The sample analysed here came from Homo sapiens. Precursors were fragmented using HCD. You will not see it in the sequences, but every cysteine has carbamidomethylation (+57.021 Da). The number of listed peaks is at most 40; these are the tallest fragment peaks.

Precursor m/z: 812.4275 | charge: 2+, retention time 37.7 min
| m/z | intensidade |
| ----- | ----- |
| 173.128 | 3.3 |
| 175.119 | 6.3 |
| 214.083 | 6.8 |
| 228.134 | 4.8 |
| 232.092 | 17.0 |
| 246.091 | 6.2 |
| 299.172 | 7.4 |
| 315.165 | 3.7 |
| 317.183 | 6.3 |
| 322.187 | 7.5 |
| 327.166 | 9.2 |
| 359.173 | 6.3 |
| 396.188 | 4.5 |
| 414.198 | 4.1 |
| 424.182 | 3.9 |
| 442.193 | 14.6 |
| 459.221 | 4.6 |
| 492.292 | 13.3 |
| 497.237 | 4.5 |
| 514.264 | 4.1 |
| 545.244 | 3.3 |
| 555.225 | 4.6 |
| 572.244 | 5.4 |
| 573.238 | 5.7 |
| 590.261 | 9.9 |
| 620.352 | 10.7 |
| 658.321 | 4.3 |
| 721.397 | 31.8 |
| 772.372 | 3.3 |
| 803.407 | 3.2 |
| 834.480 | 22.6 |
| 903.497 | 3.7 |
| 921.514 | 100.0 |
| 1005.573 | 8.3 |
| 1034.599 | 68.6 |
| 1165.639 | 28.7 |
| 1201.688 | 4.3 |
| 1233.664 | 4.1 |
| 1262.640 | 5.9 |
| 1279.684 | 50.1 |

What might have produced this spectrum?
SGSINMLSLTQGLFR [99%]

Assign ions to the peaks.
y1 at 175.119; y2 at 322.187; y4 at 492.292; y5 at 620.352; y6 at 721.397; y7 at 834.480; y8 at 921.514; y9 at 1034.599; y10 at 1165.639; y11 at 1279.684; b3 at 232.092; b5 at 459.221; b6 at 590.261; y8-H2O at 903.497; b3-H2O at 214.083; b4-H2O at 327.166; b5-NH3 at 442.193; b6-H2O at 572.244; b6-NH3 at 573.238; b8-H2O at 772.372; internal IN at 228.134; internal NM at 246.091; internal QGL at 299.172; internal SIN at 315.165; internal INM at 359.173

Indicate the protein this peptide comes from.
Small ribosomal subunit protein uS5m (MRPS5, P82675), residues 337 to 351.